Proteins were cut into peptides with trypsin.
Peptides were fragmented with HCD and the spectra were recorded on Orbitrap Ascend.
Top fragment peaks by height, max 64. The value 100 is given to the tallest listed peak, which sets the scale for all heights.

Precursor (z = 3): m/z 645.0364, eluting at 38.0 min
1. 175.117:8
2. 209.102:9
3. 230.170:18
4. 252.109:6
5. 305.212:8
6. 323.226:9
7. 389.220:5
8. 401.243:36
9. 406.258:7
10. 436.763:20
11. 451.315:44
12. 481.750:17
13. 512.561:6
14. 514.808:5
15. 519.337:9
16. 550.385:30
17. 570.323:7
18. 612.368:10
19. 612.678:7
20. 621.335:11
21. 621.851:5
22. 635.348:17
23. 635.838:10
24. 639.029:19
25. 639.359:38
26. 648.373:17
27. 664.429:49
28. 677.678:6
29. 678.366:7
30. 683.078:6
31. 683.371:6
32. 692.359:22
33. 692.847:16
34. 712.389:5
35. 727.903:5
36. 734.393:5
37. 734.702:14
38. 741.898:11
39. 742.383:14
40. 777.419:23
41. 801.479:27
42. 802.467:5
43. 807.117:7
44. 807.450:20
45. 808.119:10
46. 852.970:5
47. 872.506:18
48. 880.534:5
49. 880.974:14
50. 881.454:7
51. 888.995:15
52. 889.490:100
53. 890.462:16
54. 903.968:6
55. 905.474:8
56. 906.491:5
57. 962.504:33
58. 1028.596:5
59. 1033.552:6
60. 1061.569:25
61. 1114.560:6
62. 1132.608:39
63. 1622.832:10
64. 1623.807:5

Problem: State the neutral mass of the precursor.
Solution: Taking the proton mass 1.00728 off the m/z and then multiplying by 3 gives 1932.087 Da.

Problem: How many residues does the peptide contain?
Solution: 12 residues.

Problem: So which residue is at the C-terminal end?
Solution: K, lysine.

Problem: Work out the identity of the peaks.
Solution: int(AH) 209.102; int(HN) 252.109; intact tag 305.212; y4++ 401.243; b1+ 406.258; y5++ 436.763; y1+ 451.315; y7++ 514.808; b2+ 519.337; y2+ 550.385; y8-NH3++ 570.323; b9++ 635.348; prec-H2O+++ 639.029; prec-NH3+++ 639.359; b3+ 648.373; y3+ 664.429; b10++ 692.359; b11++ 741.898; b4+ 777.419; y4+ 801.479; y5+ 872.506; b5+ 905.474; b6+ 962.504; y7+ 1028.596; b7+ 1061.569; b8+ 1132.608

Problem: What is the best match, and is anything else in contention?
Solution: (tmtpro)-TLEEQGVAHNVK(tmtpro)
ID confidence: secure
Also possible: nothing close

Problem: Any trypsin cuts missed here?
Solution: There are none.

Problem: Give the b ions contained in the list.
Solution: b1, b2, b3, b4, b5, b6, b7, b8, b9, b10 and b11.

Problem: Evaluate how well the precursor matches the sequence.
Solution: Calc. m/z 645.0381, error -2.7 ppm.

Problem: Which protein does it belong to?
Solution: NEDD8 ultimate buster 1 (NUB1, Q9Y5A7, Homo sapiens), residues 141 to 152.